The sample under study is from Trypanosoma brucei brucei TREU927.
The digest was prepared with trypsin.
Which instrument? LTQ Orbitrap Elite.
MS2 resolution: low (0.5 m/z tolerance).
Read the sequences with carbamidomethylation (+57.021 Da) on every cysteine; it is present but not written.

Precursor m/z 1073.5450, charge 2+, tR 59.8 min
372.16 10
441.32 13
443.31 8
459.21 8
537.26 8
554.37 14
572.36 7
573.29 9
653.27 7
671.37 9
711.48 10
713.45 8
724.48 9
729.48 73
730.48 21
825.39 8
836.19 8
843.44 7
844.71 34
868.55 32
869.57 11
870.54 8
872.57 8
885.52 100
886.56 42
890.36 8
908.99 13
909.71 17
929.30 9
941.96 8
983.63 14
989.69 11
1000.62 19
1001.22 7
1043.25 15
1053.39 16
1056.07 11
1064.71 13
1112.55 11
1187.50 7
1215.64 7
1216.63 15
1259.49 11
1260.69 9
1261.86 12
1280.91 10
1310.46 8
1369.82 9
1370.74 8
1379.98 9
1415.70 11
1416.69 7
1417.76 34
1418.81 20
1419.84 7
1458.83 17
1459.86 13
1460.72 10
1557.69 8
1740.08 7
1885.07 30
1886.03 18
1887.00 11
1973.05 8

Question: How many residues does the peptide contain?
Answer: Number of residues: 18.

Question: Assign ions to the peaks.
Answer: 729.48 y6, 885.52 y7 +R, 1000.62 y8 +D, 844.71 y14^2+, 908.99 y15^2+ +E, 459.21 b4, 572.36 b5 +L, 671.37 b6 +V, 870.54 b8 +AQ, 1417.76 b12, 1885.07 b16, 711.48 y6-18, 868.55 y7-17, 983.63 y8-17, 1112.55 y9-17, 1458.83 y12-17, 441.32 b4-18, 554.37 b5-18, 724.48 b7-18, 1064.71 precursor-18^2+, 730.48 y6 iso1, 869.57 y7-17 iso1, 886.56 y7 iso1, 1418.81 b12 iso1, 1459.86 y12-17 iso1, 1886.03 b16 iso1

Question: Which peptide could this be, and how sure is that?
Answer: SIEELVAQFEDRPQIESR
ID confidence: 99%

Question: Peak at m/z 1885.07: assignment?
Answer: m/z 1885.07 is due to b16, that is, the first 16 residues (SIEELVAQFEDRPQIE), charge 1+.

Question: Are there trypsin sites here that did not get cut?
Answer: None present.

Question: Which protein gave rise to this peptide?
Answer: Uncharacterized protein (Tb11.55.0016, Q386Z1), residues 163 to 180.